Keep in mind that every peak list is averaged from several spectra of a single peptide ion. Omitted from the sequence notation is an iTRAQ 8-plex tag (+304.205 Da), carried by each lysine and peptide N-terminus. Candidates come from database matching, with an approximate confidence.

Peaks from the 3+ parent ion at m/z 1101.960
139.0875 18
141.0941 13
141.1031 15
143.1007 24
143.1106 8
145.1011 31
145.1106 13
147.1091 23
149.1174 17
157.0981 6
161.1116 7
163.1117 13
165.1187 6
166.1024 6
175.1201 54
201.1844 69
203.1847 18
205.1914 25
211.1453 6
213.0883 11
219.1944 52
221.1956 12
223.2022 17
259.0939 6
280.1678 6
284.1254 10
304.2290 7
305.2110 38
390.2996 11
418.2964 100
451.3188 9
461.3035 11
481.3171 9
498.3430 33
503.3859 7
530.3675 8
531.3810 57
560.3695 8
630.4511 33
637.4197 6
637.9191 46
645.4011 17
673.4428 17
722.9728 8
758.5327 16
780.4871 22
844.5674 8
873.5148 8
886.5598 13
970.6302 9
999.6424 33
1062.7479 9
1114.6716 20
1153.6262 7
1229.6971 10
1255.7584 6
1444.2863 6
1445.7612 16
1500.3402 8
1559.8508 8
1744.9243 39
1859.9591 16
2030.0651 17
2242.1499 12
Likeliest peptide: LIVKPN[Deamidated]AVN[Deamidated]GELSEDDIQLFPLLR 0.99
PTMs: deamidation on N6 and deamidation on N9
Formula: C136[13C]14H247N35[15N]2O45
Calculated monoisotopic mass: 3302.8587 Da
Matched intensity: 58%
Cleavages seen: 17 of 23
Protein match: Glutaredoxin 2 (grxB, P0AC59)
Protein positions: 157-180
Taxon: Escherichia coli
Residues whose order the peaks leave open: P5-N6, G10-E11, S13-E14, Q18-L19, P21-L23
Fragment annotation:
175.1201,y1
498.3430,y4
645.4011,y5
886.5598,y7
999.6424,y8
1114.6716,y9
1229.6971,y10
1445.7612,y12
1744.9243,y15
1859.9591,y16
2030.0651,y18
2242.1499,y20
418.2964,b1
531.3810,b2
630.4511,b3
1062.7479,b4
637.9191,b6(2+)
673.4428,b7(2+)
722.9728,b8(2+)
780.4871,b9(2+)
873.5148,b11(2+)
481.3171,y4-17
1500.3402,b22-17(2+)
390.2996,a1
503.3859,a2
211.1453,int. PL
213.0883,int. PN[Deamidated]
284.1254,int. PN[Deamidated]A
530.3675,int. KP
305.2110,whole tag

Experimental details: The sample originates from Escherichia coli. The peptide ions were fragmented by HCD.